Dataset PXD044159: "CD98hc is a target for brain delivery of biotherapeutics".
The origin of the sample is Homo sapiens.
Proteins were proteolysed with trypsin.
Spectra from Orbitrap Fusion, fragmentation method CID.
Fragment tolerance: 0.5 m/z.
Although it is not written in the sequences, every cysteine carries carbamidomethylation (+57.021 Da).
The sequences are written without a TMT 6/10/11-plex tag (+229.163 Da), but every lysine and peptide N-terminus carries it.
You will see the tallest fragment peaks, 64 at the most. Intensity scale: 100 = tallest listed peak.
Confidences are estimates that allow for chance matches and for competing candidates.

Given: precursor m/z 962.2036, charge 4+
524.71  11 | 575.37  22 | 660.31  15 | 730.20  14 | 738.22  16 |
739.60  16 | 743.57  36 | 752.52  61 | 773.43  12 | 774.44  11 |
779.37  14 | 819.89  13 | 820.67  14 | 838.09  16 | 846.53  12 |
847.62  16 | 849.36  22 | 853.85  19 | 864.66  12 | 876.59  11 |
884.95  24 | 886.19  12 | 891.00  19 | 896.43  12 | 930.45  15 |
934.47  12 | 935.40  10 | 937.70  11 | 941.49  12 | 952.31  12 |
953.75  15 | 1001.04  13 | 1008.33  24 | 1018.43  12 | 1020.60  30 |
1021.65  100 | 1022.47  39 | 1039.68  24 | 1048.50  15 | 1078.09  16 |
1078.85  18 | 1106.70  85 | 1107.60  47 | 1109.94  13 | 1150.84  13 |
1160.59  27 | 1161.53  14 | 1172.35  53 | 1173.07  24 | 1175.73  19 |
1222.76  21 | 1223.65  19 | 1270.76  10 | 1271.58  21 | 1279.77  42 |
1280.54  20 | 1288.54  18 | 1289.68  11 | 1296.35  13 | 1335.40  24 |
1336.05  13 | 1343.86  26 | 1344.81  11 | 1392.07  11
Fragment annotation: 1021.65: y14++, 1078.09: y15++ +I, 1106.70: y16++ +G, 1172.35: y17++ +M, 1222.76: y18++ +T, 1279.77: y19++ +N, 1343.86: y20++ +Q, 660.31: b5, 773.43: b6 +I, 1160.59: b9 +NCL, 1288.54: b10 +Q, 752.52: b12++ +NT, 846.53: b14++ +MG, 1161.53: b9 M+1, 1289.68: b10 M+1
Peptide call: GGGVCINCLQNTMGINCETCIDGYYRPHK
Confidence in the match: highly likely
Modifications: only the fixed ones
Molecular formula: C155[13C]8H259N45[15N]2O50S5
Cleavages seen: 9 of 28
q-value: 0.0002
Taxon: Homo sapiens
Precursor neutral mass: 3844.785 Da
Stretches of unproven order: G1-C5, N7-L9, N16-K29